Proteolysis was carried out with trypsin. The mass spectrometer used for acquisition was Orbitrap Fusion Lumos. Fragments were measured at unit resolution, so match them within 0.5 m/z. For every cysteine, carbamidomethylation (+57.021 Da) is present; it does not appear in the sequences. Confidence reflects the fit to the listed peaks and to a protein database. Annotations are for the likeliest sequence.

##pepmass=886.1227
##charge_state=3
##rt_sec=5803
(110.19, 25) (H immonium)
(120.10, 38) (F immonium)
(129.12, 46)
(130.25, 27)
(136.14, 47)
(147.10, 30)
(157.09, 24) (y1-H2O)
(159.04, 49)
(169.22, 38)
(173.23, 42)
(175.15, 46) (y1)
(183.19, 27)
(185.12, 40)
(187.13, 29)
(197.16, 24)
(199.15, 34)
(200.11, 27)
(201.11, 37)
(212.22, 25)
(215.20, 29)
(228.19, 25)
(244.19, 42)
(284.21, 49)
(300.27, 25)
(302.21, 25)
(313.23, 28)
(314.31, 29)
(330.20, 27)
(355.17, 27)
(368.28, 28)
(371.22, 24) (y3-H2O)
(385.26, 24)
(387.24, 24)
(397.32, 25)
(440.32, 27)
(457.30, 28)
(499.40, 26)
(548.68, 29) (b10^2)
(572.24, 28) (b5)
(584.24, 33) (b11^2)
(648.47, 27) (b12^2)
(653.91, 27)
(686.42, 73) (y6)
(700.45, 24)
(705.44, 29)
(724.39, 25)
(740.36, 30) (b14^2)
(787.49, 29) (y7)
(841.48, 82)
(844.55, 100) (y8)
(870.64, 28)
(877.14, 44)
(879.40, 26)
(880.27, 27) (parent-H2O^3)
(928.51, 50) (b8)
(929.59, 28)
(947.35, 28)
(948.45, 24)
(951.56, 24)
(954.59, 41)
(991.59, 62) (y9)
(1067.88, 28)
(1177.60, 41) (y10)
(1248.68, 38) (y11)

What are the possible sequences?
1. TGHFELNEPAAQIAWFGTPLSLTR	99%

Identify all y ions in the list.
y1, y6, y7, y8, y9, y10 and y11.